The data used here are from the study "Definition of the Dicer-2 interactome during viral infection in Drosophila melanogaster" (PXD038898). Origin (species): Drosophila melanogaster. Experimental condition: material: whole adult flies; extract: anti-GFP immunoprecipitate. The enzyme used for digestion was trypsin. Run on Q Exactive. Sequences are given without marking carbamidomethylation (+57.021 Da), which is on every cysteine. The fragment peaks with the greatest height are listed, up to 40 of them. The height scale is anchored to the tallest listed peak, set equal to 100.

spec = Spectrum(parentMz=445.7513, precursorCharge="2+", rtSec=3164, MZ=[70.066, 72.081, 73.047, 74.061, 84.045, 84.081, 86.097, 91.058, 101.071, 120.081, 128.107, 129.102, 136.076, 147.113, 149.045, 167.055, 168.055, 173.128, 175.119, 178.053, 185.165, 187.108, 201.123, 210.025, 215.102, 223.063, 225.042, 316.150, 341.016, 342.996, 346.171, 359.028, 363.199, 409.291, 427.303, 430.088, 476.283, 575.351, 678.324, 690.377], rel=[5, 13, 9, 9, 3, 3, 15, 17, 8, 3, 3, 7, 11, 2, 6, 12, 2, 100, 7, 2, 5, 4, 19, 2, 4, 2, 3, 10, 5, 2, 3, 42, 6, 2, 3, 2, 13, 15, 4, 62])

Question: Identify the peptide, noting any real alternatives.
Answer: TVDVLTSR
ID confidence: confident, 99%

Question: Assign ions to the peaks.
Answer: 175.119 = y1, 363.199 = y3, 476.283 = y4, 575.351 = y5, 690.377 = y6, 201.123 = b2, 316.150 = b3, 346.171 = y3-NH3, 74.061 = a1, 173.128 = a2, 187.108 = internal-VD-CO, 215.102 = internal-VD, 72.081 = imm. V, 86.097 = imm. L/I

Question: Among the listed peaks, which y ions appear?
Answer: y1, y3, y4, y5 and y6.

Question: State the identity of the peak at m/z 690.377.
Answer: That's y6 at m/z 690.377, in other words the last 6 residues (DVLTSR), charge 1+.

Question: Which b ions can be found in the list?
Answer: b2 and b3.